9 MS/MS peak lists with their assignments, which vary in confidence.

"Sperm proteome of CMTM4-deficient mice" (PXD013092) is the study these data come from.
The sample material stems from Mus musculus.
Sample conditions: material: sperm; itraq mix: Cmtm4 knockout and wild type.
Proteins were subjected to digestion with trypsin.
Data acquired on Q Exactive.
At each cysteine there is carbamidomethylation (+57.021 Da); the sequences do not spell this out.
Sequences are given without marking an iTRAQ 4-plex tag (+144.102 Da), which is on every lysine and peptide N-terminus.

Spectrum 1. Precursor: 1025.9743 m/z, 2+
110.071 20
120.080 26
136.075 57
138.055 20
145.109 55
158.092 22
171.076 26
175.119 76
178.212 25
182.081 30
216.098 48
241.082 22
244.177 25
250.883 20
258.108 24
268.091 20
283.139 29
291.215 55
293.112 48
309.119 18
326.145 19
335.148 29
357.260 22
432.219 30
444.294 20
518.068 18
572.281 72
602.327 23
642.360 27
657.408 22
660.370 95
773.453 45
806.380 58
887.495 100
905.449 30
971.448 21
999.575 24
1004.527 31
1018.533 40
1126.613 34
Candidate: VLSSELNMYESQSQEY [99%]
Identified fragments: b7 at 887.495, b5 at 660.370, Y immonium at 136.075, whole tag at 145.109, y2-H2O at 293.112, b6 at 773.453, b8 at 1018.533, y1 at 182.081, b5-H2O at 642.360, b1 at 244.177, b2 at 357.260, b3 at 444.294

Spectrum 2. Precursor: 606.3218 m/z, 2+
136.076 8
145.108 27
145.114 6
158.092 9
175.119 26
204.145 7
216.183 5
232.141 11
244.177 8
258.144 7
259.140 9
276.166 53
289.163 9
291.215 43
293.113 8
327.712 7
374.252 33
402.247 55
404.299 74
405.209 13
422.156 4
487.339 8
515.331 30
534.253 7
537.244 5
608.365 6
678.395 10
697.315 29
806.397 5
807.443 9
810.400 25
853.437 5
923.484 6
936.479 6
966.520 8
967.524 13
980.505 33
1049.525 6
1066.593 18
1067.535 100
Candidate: SGLIYEETR [99%]
Identified fragments: b3 at 402.247, y2 at 276.166, a3 at 374.252, y8 at 980.505, b4 at 515.331, y5 at 697.315, whole tag at 145.108, y1 at 175.119, y6 at 810.400, y3 at 405.209, b1 at 232.141, b5 at 678.395, y1-NH3 at 158.092, y2-NH3 at 259.140, b6 at 807.443, b2 at 289.163, internal YE at 293.113, Y immonium at 136.076, a4 at 487.339, y4 at 534.253, a1 at 204.145, y7 at 923.484, b7 at 936.479, internal YEE at 422.156

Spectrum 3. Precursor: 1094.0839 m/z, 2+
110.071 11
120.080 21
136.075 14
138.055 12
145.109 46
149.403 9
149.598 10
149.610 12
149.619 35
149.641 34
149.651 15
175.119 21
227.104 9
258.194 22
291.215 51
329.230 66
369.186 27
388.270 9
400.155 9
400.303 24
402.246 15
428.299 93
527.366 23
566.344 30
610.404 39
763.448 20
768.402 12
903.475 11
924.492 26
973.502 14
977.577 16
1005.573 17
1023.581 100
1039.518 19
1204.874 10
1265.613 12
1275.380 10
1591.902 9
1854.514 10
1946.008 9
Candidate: IAVVTFFPEN(+0.98)GVSDFQK [90%]
Identified fragments: b3 at 428.299, b2 at 329.230, y1 at 291.215, whole tag at 145.109, b5-H2O at 610.404, y3 at 566.344, y7 at 924.492, a3 at 400.303, b4 at 527.366, b1 at 258.194, F immonium at 120.080, y8 at 1039.518, y2-NH3 at 402.246, y5 at 768.402, y10 at 1265.613, internal PE at 227.104

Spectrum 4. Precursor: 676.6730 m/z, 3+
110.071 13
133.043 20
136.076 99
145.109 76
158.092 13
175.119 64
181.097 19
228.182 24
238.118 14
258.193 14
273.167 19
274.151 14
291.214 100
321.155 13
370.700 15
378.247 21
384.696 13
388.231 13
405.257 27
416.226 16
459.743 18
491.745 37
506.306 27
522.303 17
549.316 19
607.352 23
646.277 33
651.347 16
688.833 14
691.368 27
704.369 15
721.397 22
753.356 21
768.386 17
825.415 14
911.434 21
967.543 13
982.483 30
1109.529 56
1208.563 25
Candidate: QEEDKPTMEEIAYR as its M+1 isotope [99%]
Identified fragments: Y immonium at 136.076, whole tag at 145.109, y1 at 175.119, y9 at 1109.529, b4 at 646.277, y10²⁺ at 691.368, y7 at 911.434, b10²⁺ at 753.356, b1 at 273.167, b5²⁺ at 459.743, y4 at 522.303, y5 at 651.347, b9²⁺ at 688.833, y2-NH3 at 321.155, internal DK at 388.231, y1-NH3 at 158.092

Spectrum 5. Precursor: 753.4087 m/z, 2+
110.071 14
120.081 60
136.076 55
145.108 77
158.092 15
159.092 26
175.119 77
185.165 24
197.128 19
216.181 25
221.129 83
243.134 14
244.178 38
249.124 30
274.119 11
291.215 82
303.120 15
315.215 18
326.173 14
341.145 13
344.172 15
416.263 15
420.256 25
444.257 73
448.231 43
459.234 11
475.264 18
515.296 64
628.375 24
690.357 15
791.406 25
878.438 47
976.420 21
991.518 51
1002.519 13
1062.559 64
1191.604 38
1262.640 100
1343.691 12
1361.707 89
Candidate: VAEALSTLESWR [99%]
Identified fragments: y11 at 1262.640, whole tag at 145.108, y1 at 175.119, b3 at 444.257, b4 at 515.296, y9 at 1062.559, y8 at 991.518, y7 at 878.438, y3 at 448.231, y10 at 1191.604, b1 at 244.178, W immonium at 159.092, y6 at 791.406, a1 at 216.181, b5 at 628.375, b2 at 315.215, y2-NH3 at 344.172, a3 at 416.263, y5 at 690.357, y1-NH3 at 158.092, internal LE at 243.134, internal SW at 274.119

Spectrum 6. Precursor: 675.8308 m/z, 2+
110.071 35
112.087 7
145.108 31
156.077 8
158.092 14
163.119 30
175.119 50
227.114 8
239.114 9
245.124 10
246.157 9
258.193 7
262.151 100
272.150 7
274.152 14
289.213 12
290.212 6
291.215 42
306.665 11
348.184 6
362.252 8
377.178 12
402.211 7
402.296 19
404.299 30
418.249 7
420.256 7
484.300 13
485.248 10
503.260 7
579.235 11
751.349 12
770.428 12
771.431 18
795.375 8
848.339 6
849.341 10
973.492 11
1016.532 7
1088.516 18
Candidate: ISRPGDSDDSR as its M+2 isotope [90%]
Identified fragments: y2 at 262.151, y1 at 175.119, whole tag at 145.108, b6 isotope at 771.431, y1-NH3 at 158.092, b3-NH3 at 484.300, b6 at 770.428, y3 at 377.178, y5 at 579.235, y8 isotope at 849.341, y2-NH3 at 245.124, b1 at 258.193, R-NH3 immonium at 112.087, y8 at 848.339

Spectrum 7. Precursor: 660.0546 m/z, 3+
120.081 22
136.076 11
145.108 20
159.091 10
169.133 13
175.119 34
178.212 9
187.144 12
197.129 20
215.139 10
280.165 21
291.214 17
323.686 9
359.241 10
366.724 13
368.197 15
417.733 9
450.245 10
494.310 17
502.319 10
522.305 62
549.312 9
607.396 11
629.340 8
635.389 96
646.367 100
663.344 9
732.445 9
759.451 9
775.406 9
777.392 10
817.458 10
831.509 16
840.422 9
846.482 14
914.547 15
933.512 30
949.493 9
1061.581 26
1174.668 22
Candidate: TLYLPVTLSSIPVFQR [99%]
Identified fragments: y5 at 646.367, b4 at 635.389, b3 at 522.305, y1 at 175.119, y8 at 933.512, F immonium at 120.081, whole tag at 145.108, internal PV at 197.129, a3 at 494.310, b6 at 831.509, b7-H2O at 914.547, y7 at 846.482, internal PV-CO at 169.133, internal TL-CO at 187.144, a4 at 607.396, Y immonium at 136.076, y3 at 450.245, b2 at 359.241, internal TL at 215.139, y5²⁺ at 323.686, y4 at 549.312, b5 at 732.445, y6 at 759.451, y5-NH3 at 629.340

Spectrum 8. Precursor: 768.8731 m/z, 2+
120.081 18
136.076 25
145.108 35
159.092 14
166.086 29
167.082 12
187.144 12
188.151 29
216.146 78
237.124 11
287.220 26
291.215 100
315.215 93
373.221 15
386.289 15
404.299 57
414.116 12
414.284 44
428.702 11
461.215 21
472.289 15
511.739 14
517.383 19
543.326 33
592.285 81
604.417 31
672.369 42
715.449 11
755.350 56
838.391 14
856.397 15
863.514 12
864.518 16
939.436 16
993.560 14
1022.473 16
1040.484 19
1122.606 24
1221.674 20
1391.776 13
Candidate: FAGGDYTTTIEAF [90%]
Identified fragments: b5 at 592.285, b6 at 755.350, whole tag at 145.108, y1 at 166.086, Y immonium at 136.076, b9-H2O at 1040.484, F immonium at 120.081, b8-H2O at 939.436, b7 at 856.397, b7-H2O at 838.391, y2 at 237.124

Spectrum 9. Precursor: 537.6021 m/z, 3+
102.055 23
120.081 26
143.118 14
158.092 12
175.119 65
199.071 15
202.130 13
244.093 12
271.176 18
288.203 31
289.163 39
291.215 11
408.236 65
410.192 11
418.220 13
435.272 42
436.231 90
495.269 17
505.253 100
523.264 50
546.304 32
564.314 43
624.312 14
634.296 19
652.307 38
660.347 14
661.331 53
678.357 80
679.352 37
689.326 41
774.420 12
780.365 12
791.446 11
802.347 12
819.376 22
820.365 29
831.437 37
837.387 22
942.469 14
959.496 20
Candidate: GSFSEQGIN(-17.03)EFLR [40%]; else something unlisted [60%]
Identified fragments: b4-H2O at 505.253, b3 at 436.231, y1 at 175.119, a3 at 408.236, y5 at 661.331, b4 at 523.264, y4 at 564.314, y3 at 435.272, b2 at 289.163, b5 at 652.307, y7 at 831.437, y4-H2O at 546.304, y2 at 288.203, b7-NH3 at 820.365, F immonium at 120.081, E immonium at 102.055, b7-H2O at 819.376, b7 at 837.387, y8 at 959.496, b5-H2O at 634.296, y2-NH3 at 271.176, a4 at 495.269, y8-NH3 at 942.469, a5 at 624.312, b1 at 202.130, b3-H2O at 418.220, y1-NH3 at 158.092, b6 at 780.365, y6 at 774.420